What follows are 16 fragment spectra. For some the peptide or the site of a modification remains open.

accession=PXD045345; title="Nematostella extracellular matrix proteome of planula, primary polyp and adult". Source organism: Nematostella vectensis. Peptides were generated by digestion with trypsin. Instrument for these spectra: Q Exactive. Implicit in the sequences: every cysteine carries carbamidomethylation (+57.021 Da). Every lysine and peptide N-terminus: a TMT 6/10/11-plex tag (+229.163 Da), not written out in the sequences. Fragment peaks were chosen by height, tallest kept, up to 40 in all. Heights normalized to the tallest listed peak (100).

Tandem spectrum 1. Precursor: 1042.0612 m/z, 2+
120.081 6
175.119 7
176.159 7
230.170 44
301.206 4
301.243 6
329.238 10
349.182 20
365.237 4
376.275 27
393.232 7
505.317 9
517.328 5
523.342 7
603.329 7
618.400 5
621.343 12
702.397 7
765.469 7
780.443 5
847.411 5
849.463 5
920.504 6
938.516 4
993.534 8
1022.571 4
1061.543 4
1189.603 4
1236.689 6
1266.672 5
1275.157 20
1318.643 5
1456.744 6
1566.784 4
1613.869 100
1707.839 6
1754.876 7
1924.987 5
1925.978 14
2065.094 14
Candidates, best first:
1. VGGGW[Dioxidation]ETLQEFLEK (prob. 0.85)
Chemical formula: C89[13C]8H149N19[15N]2O29
Calculated mass: 2082.1039 Da
Mass error: +1.9 ppm
Explained peaks:
120.081 6 Imm-F
175.119 7 ?
176.159 7 ?
230.170 44 intact tag
301.206 4 ?
301.243 6 a1
329.238 10 b1
349.182 20 ?
365.237 4 ?
376.275 27 y1
393.232 7 ?
505.317 9 y2
517.328 5 ?
523.342 7 ?
603.329 7 ?
618.400 5 y3
621.343 12 ?
702.397 7 ?
765.469 7 y4
780.443 5 ?
847.411 5 b6
849.463 5 ?
920.504 6 ?
938.516 4 ?
993.534 8 ?
1022.571 4 y6
1061.543 4 b8
1189.603 4 b9
1236.689 6 y8
1266.672 5 ?
1275.157 20 ?
1318.643 5 b10
1456.744 6 ?
1566.784 4 y10-NH3
1613.869 100 ?
1707.839 6 b13
1754.876 7 y13
1924.987 5 ?
1925.978 14 ?
2065.094 14 ?

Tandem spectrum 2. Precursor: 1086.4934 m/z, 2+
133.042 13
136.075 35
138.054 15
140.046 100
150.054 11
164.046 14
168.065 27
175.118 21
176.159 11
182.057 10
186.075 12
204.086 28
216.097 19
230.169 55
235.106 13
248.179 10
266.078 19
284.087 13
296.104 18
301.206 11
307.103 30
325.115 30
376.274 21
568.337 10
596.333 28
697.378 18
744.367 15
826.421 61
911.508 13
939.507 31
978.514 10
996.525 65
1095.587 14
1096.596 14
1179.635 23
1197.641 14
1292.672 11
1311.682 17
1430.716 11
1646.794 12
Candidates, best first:
1. ATGHTEIGVTNYGDCYAGG (prob. 0.90)
Chemical formula: C89[13C]4H139N24[15N]O33S
Calculated mass: 2170.9792 Da
Mass error: -3.2 ppm
Explained peaks:
133.042 13 Imm-C(cam)
136.075 35 Imm-Y
138.054 15 ?
140.046 100 ?
150.054 11 ?
164.046 14 ?
168.065 27 ?
175.118 21 ?
176.159 11 ?
182.057 10 ?
186.075 12 ?
204.086 28 ?
216.097 19 ?
230.169 55 intact tag
235.106 13 ?
248.179 10 ?
266.078 19 ?
284.087 13 ?
296.104 18 ?
301.206 11 b1
307.103 30 ?
325.115 30 ?
376.274 21 ?
568.337 10 a4
596.333 28 b4
697.378 18 b5
744.367 15 ?
826.421 61 b6
911.508 13 a7
939.507 31 b7
978.514 10 b8-H2O
996.525 65 b8
1095.587 14 b9
1096.596 14 b9+i
1179.635 23 ?
1197.641 14 ?
1292.672 11 b11-H2O
1311.682 17 ?
1430.716 11 ?
1646.794 12 ?

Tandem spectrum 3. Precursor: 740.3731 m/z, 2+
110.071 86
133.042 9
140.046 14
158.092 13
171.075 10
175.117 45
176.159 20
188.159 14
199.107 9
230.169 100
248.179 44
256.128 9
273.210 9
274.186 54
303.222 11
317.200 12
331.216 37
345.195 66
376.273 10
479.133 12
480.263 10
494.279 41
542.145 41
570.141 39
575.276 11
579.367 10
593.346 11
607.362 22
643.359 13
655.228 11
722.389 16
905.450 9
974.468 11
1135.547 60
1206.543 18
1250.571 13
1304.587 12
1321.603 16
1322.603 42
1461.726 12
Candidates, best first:
1. N[Deamidated]GNGSGSVALSMR (prob. 0.60)
Explained peaks:
110.071 86 ?
133.042 9 ?
140.046 14 ?
158.092 13 y1-NH3
171.075 10 ?
175.117 45 y1
176.159 20 ?
188.159 14 ?
199.107 9 ?
230.169 100 intact tag
248.179 44 ?
256.128 9 ?
273.210 9 ?
274.186 54 ?
303.222 11 ?
317.200 12 a1
331.216 37 ?
345.195 66 b1
376.273 10 ?
479.133 12 ?
480.263 10 ?
494.279 41 ?
542.145 41 ?
570.141 39 ?
575.276 11 ?
579.367 10 ?
593.346 11 ?
607.362 22 ?
643.359 13 ?
655.228 11 ?
722.389 16 ?
905.450 9 ?
974.468 11 b9
1135.547 60 y12
1206.543 18 ?
1250.571 13 ?
1304.587 12 ?
1321.603 16 ?
1322.603 42 ?
1461.726 12 ?

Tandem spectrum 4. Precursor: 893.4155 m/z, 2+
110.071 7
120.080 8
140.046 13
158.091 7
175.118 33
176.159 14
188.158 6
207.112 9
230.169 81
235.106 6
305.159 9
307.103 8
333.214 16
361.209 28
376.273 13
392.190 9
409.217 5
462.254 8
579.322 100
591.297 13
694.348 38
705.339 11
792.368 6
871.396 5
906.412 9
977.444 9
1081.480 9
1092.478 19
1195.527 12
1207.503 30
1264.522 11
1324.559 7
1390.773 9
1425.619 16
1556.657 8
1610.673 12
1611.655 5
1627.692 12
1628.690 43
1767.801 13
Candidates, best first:
1. MGN[Deamidated]TADAGSDNISFR (prob. 0.70)
Explained peaks:
110.071 7 ?
120.080 8 Imm-F
140.046 13 ?
158.091 7 y1-NH3
175.118 33 y1
176.159 14 ?
188.158 6 ?
207.112 9 ?
230.169 81 intact tag
235.106 6 ?
305.159 9 y2-NH3
307.103 8 ?
333.214 16 a1
361.209 28 b1
376.273 13 ?
392.190 9 y3-NH3
409.217 5 y3
462.254 8 ?
579.322 100 ?
591.297 13 ?
694.348 38 ?
705.339 11 b5
792.368 6 ?
871.396 5 ?
906.412 9 ?
977.444 9 ?
1081.480 9 y10
1092.478 19 ?
1195.527 12 ?
1207.503 30 ?
1264.522 11 b11
1324.559 7 ?
1390.773 9 ?
1425.619 16 y14
1556.657 8 ?
1610.673 12 ?
1611.655 5 ?
1627.692 12 ?
1628.690 43 ?
1767.801 13 ?

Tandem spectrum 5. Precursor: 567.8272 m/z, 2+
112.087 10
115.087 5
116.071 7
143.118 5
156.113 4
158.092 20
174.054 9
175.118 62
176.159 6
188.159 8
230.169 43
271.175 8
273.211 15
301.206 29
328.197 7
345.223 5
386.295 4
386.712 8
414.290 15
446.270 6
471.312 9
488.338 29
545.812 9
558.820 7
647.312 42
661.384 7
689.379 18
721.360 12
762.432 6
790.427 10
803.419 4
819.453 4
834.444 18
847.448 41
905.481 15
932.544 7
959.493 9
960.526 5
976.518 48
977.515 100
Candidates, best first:
1. ALGW[Dioxidation]TGLR (prob. 0.90)
Chemical formula: C48[13C]4H84N13[15N]O14
Calculated mass: 1133.6396 Da
Mass error: +0.2 ppm
Explained peaks:
112.087 10 Imm-R-NH3
115.087 5 ?
116.071 7 ?
143.118 5 ?
156.113 4 ?
158.092 20 y1-NH3
174.054 9 ?
175.118 62 y1
176.159 6 ?
188.159 8 ?
230.169 43 intact tag
271.175 8 y2-NH3
273.211 15 a1
301.206 29 b1
328.197 7 y3-NH3
345.223 5 y3
386.295 4 a2
386.712 8 ?
414.290 15 b2
446.270 6 y4
471.312 9 b3
488.338 29 ?
545.812 9 ?
558.820 7 precursor-H2O^2
647.312 42 y5-NH3
661.384 7 a4
689.379 18 b4
721.360 12 y6
762.432 6 a5
790.427 10 b5
803.419 4 ?
819.453 4 a6
834.444 18 y7
847.448 41 b6
905.481 15 ?
932.544 7 ?
959.493 9 ?
960.526 5 b7
976.518 48 ?
977.515 100 ?

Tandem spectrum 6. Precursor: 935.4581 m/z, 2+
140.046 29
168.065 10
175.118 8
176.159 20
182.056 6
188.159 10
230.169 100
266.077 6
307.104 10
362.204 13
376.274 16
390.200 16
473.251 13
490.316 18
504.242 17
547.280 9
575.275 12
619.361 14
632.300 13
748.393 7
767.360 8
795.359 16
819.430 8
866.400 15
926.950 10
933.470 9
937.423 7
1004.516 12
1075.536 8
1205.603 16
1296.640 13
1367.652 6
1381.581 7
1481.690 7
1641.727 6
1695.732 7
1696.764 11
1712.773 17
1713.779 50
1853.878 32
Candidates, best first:
1. CNAGYAANAEENK (prob. 0.99)
Chemical formula: C72[13C]8H126N20[15N]2O27S
Calculated mass: 1868.9093 Da
Mass error: -4.1 ppm
Explained peaks:
140.046 29 ?
168.065 10 ?
175.118 8 ?
176.159 20 ?
182.056 6 ?
188.159 10 ?
230.169 100 intact tag
266.077 6 ?
307.104 10 ?
362.204 13 a1
376.274 16 y1
390.200 16 b1
473.251 13 ?
490.316 18 y2
504.242 17 b2
547.280 9 a3
575.275 12 b3
619.361 14 y3
632.300 13 b4
748.393 7 y4
767.360 8 ?
795.359 16 b5
819.430 8 y5
866.400 15 b6
926.950 10 precursor-NH3^2
933.470 9 y6
937.423 7 b7
1004.516 12 y7
1075.536 8 y8
1205.603 16 ?
1296.640 13 ?
1367.652 6 ?
1381.581 7 ?
1481.690 7 ?
1641.727 6 ?
1695.732 7 ?
1696.764 11 ?
1712.773 17 ?
1713.779 50 ?
1853.878 32 ?

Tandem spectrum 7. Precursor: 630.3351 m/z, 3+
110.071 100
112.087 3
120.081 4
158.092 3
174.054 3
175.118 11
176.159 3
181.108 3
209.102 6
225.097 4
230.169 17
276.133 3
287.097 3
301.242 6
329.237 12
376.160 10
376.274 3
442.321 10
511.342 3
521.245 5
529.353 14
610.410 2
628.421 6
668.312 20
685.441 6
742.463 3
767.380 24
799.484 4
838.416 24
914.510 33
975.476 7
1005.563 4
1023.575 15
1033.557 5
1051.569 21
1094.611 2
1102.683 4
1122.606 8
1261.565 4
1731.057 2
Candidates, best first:
1. VISVGGGDHAVFQW[Dioxidation]R (prob. 0.90)
Chemical formula: C82[13C]4H130N23[15N]O24
Calculated mass: 1887.9794 Da
Mass error: +2.1 ppm
Explained peaks:
110.071 100 Imm-H
112.087 3 Imm-R-NH3
120.081 4 Imm-F
158.092 3 y1-NH3
174.054 3 ?
175.118 11 y1
176.159 3 ?
181.108 3 int(HA-CO)
209.102 6 int(HA)
225.097 4 ?
230.169 17 intact tag
276.133 3 int(FQ)
287.097 3 int(GGGD)
301.242 6 a1
329.237 12 b1
376.160 10 y2-NH3
376.274 3 ?
442.321 10 b2
511.342 3 b3-H2O
521.245 5 y3
529.353 14 b3
610.410 2 b4-H2O
628.421 6 b4
668.312 20 y4
685.441 6 b5
742.463 3 b6
767.380 24 y5
799.484 4 b7
838.416 24 y6
914.510 33 b8
975.476 7 y7
1005.563 4 ?
1023.575 15 a9
1033.557 5 b9-H2O
1051.569 21 b9
1094.611 2 a10
1102.683 4 ?
1122.606 8 b10
1261.565 4 y11
1731.057 2 ?

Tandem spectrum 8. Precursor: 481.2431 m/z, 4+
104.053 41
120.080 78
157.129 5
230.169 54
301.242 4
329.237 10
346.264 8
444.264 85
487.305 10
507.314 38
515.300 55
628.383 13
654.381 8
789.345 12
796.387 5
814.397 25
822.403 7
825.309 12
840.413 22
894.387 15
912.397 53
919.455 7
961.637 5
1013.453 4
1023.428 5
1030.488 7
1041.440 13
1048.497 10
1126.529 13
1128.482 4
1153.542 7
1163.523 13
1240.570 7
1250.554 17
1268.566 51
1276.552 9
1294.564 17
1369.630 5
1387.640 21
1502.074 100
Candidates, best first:
1. VDALMDEINFMK with a calcium ion in place of two protons (+37.947 Da) (unlocalised) (prob. 0.90)
Explained peaks:
104.053 41 Imm-M
120.080 78 Imm-F
157.129 5 ?
230.169 54 intact tag
301.242 4 a1
329.237 10 b1
346.264 8 ?
444.264 85 b2
487.305 10 a3
507.314 38 y2
515.300 55 b3
628.383 13 b4
654.381 8 y3
789.345 12 ?
796.387 5 ?
814.397 25 ?
822.403 7 ?
825.309 12 ?
840.413 22 ?
894.387 15 ?
912.397 53 ?
919.455 7 ?
961.637 5 ?
1013.453 4 ?
1023.428 5 b7-H2O
1030.488 7 y6-H2O
1041.440 13 b7
1048.497 10 y6
1126.529 13 ?
1128.482 4 ?
1153.542 7 ?
1163.523 13 y7
1240.570 7 a9
1250.554 17 b9-H2O
1268.566 51 b9
1276.552 9 y8-H2O
1294.564 17 y8
1369.630 5 ?
1387.640 21 ?
1502.074 100 ?

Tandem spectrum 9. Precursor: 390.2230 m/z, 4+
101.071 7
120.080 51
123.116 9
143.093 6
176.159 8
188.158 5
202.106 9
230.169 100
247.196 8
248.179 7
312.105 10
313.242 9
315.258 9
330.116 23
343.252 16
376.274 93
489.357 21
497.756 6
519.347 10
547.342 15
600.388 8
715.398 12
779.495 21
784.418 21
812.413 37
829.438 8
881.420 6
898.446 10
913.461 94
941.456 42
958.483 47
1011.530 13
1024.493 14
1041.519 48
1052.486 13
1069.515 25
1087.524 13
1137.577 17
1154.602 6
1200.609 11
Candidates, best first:
1. IGFLNEQLK with a calcium ion in place of two protons (+37.947 Da) (unlocalised) (prob. 0.90)
Explained peaks:
101.071 7 Imm-Q
120.080 51 Imm-F
123.116 9 ?
143.093 6 ?
176.159 8 ?
188.158 5 ?
202.106 9 ?
230.169 100 intact tag
247.196 8 ?
248.179 7 ?
312.105 10 ?
313.242 9 ?
315.258 9 a1
330.116 23 ?
343.252 16 b1
376.274 93 y1
489.357 21 y2
497.756 6 y6-NH3^2
519.347 10 a3
547.342 15 b3
600.388 8 y3-NH3
715.398 12 ?
779.495 21 ?
784.418 21 ?
812.413 37 ?
829.438 8 ?
881.420 6 y5-NH3
898.446 10 y5
913.461 94 a6
941.456 42 b6
958.483 47 ?
1011.530 13 y6
1024.493 14 ?
1041.519 48 a7
1052.486 13 b7-NH3
1069.515 25 b7
1087.524 13 ?
1137.577 17 ?
1154.602 6 ?
1200.609 11 ?

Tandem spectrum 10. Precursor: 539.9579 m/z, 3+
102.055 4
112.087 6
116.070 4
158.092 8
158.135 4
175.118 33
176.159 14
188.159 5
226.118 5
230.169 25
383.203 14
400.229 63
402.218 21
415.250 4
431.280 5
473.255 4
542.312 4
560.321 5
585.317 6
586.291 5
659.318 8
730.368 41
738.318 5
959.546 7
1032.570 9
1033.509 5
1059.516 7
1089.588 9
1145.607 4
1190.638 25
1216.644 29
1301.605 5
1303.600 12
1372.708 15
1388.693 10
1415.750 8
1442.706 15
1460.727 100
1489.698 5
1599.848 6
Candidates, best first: unknown

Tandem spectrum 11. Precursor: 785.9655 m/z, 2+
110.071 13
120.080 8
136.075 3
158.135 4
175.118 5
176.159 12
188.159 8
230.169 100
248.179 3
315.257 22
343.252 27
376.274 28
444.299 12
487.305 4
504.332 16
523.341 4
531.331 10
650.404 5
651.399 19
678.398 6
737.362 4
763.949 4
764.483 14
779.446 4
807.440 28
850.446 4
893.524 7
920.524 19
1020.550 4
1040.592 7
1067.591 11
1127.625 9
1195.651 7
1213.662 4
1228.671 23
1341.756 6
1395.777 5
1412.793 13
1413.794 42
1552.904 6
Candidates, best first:
1. ITSFELFQK (prob. 0.99)
Chemical formula: C69[13C]8H121N13[15N]2O19
Calculated mass: 1569.9172 Da
Mass error: -0.5 ppm
Explained peaks:
110.071 13 ?
120.080 8 Imm-F
136.075 3 ?
158.135 4 ?
175.118 5 ?
176.159 12 ?
188.159 8 ?
230.169 100 intact tag
248.179 3 ?
315.257 22 a1
343.252 27 b1
376.274 28 y1
444.299 12 b2
487.305 4 y2-NH3
504.332 16 y2
523.341 4 ?
531.331 10 b3
650.404 5 a4
651.399 19 y3
678.398 6 b4
737.362 4 ?
763.949 4 ?
764.483 14 y4
779.446 4 a5
807.440 28 b5
850.446 4 ?
893.524 7 y5
920.524 19 b6
1020.550 4 ?
1040.592 7 y6
1067.591 11 b7
1127.625 9 y7
1195.651 7 b8
1213.662 4 ?
1228.671 23 y8
1341.756 6 ?
1395.777 5 ?
1412.793 13 ?
1413.794 42 ?
1552.904 6 ?

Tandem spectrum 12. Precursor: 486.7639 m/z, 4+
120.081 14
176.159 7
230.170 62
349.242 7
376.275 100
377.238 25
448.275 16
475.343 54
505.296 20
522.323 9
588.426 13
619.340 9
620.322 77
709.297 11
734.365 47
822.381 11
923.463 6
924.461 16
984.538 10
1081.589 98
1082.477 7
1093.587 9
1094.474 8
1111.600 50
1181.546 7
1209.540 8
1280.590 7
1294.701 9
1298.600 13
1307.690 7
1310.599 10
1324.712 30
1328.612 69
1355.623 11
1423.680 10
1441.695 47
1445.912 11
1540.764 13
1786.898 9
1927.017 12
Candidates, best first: unknown

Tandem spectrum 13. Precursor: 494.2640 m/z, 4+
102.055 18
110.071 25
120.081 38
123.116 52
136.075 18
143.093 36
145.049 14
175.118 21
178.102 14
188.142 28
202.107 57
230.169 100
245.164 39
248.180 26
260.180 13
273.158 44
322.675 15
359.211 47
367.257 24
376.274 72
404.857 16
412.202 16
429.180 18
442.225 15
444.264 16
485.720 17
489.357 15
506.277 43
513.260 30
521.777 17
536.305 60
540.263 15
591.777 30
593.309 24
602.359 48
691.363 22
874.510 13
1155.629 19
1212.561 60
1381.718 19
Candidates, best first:
1. EFSPELLEILCK + a calcium ion in place of two protons (+37.947 Da) (site open) (prob. 0.90)
Explained peaks:
102.055 18 Imm-E
110.071 25 ?
120.081 38 Imm-F
123.116 52 ?
136.075 18 ?
143.093 36 ?
145.049 14 ?
175.118 21 ?
178.102 14 ?
188.142 28 ?
202.107 57 ?
230.169 100 intact tag
245.164 39 ?
248.180 26 ?
260.180 13 ?
273.158 44 ?
322.675 15 ?
359.211 47 b1
367.257 24 ?
376.274 72 y1
404.857 16 ?
412.202 16 ?
429.180 18 ?
442.225 15 ?
444.264 16 ?
485.720 17 ?
489.357 15 ?
506.277 43 b2
513.260 30 y6-NH3^2
521.777 17 y6^2
536.305 60 y2
540.263 15 ?
591.777 30 ?
593.309 24 b3
602.359 48 ?
691.363 22 y9^2
874.510 13 ?
1155.629 19 y7
1212.561 60 b8
1381.718 19 y9

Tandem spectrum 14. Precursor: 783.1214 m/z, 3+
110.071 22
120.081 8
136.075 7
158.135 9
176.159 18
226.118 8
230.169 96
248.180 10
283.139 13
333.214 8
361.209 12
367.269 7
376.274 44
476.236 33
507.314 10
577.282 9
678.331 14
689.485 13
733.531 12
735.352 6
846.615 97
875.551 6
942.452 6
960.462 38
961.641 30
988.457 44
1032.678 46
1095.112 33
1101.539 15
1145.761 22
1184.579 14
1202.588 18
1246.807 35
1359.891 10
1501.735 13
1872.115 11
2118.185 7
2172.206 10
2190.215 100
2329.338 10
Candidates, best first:
1. MDTTGD[Dehydrated]GVITIADLKK (prob. 0.85)
Chemical formula: C95[13C]12H182N21[15N]3O31S
Calculated mass: 2346.3437 Da
Mass error: -0.6 ppm
Explained peaks:
110.071 22 ?
120.081 8 ?
136.075 7 ?
158.135 9 ?
176.159 18 ?
226.118 8 ?
230.169 96 intact tag
248.180 10 ?
283.139 13 ?
333.214 8 a1
361.209 12 b1
367.269 7 y2^2
376.274 44 y1
476.236 33 b2
507.314 10 ?
577.282 9 b3
678.331 14 b4
689.485 13 ?
733.531 12 y2
735.352 6 b5
846.615 97 y3
875.551 6 ?
942.452 6 ?
960.462 38 a8
961.641 30 y4
988.457 44 b8
1032.678 46 y5
1095.112 33 ?
1101.539 15 b9
1145.761 22 y6
1184.579 14 b10-H2O
1202.588 18 b10
1246.807 35 y7
1359.891 10 y8
1501.735 13 b13
1872.115 11 y14
2118.185 7 ?
2172.206 10 ?
2190.215 100 ?
2329.338 10 ?

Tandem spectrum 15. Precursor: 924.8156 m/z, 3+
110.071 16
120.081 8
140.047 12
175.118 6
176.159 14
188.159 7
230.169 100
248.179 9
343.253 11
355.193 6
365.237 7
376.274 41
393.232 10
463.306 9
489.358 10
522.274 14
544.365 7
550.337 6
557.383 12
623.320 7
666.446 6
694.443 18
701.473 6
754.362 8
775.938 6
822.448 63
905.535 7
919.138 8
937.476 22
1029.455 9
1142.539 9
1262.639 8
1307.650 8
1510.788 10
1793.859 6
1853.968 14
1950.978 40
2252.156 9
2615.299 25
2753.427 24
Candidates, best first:
1. YETMMSGLVIRPIDN[Deamidated]GSQSSK (prob. 0.99)
Chemical formula: C113[13C]8H200N28[15N]2O39S2
Calculated mass: 2771.4239 Da
Mass error: +0.4 ppm
Explained peaks:
110.071 16 ?
120.081 8 ?
140.047 12 ?
175.118 6 ?
176.159 14 ?
188.159 7 ?
230.169 100 intact tag
248.179 9 ?
343.253 11 ?
355.193 6 ?
365.237 7 a1
376.274 41 y1
393.232 10 b1
463.306 9 y2
489.358 10 ?
522.274 14 b2
544.365 7 ?
550.337 6 y3
557.383 12 ?
623.320 7 b3
666.446 6 ?
694.443 18 ?
701.473 6 ?
754.362 8 b4
775.938 6 ?
822.448 63 y6
905.535 7 ?
919.138 8 precursor-NH3^3
937.476 22 y7
1029.455 9 b7
1142.539 9 b8
1262.639 8 y10
1307.650 8 ?
1510.788 10 b11
1793.859 6 ?
1853.968 14 ?
1950.978 40 b15
2252.156 9 ?
2615.299 25 ?
2753.427 24 ?

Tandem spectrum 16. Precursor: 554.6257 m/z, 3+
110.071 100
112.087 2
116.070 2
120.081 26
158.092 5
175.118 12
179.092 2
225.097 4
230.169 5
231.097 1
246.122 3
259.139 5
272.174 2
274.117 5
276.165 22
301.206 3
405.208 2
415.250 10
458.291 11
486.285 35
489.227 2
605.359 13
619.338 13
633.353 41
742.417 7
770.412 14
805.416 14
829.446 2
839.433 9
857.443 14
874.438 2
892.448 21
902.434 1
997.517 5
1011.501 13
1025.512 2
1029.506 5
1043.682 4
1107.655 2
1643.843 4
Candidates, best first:
1. ANAFHSWLTETR (prob. 0.99)
Chemical formula: C72[13C]4H113N20[15N]O21
Calculated mass: 1660.8524 Da
Mass error: +1.7 ppm
Explained peaks:
110.071 100 Imm-H
112.087 2 Imm-R-NH3
116.070 2 ?
120.081 26 Imm-F
158.092 5 y1-NH3
175.118 12 y1
179.092 2 ?
225.097 4 int(HS)
230.169 5 intact tag
231.097 1 int(TE)
246.122 3 int(SW-CO)
259.139 5 y2-NH3
272.174 2 ?
274.117 5 int(SW)
276.165 22 y2
301.206 3 b1
405.208 2 y3
415.250 10 b2
458.291 11 a3
486.285 35 b3
489.227 2 y4-NH3
605.359 13 a4
619.338 13 y5
633.353 41 b4
742.417 7 a5
770.412 14 b5
805.416 14 y6
829.446 2 a6
839.433 9 b6-H2O
857.443 14 b6
874.438 2 y7-H2O
892.448 21 y7
902.434 1 ?
997.517 5 ?
1011.501 13 y8-H2O
1025.512 2 b7-H2O
1029.506 5 y8
1043.682 4 ?
1107.655 2 ?
1643.843 4 ?